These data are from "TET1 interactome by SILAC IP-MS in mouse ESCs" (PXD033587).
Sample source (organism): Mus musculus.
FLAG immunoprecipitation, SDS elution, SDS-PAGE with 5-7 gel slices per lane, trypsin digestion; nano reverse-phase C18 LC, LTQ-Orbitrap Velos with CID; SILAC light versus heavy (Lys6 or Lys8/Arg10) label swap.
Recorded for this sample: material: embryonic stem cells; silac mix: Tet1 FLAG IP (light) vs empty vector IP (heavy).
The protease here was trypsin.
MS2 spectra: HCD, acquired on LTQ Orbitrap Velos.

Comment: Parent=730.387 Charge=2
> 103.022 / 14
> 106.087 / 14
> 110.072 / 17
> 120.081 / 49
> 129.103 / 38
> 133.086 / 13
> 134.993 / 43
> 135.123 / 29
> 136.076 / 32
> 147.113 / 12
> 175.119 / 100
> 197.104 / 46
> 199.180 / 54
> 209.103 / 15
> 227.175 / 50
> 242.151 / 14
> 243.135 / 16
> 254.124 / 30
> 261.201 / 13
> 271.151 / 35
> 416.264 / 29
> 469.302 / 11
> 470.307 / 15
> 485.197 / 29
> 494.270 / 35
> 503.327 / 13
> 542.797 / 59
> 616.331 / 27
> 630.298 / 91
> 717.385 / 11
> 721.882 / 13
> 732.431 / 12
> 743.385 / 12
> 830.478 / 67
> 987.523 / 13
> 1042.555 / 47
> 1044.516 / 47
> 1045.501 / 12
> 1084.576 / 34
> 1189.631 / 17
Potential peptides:
#1 (+57.02)-GRFPDLTAELQR | moderate
Neutral mass: 1458.759 Da
What each peak is:
- Imm-F, 120.08
- y_1, 175.12
- LQ internal, 242.15
- EL internal, 243.14
- b_2-NH3, 254.12
- b_2, 271.15
- y_3, 416.26
- y_5, 616.33
- b_5, 630.30
- y_6, 717.39
- precursor-NH3(2+), 721.88
- b_6, 743.39
- y_7, 830.48
- y_9, 1042.56
- b_9, 1044.52
- y_10, 1189.63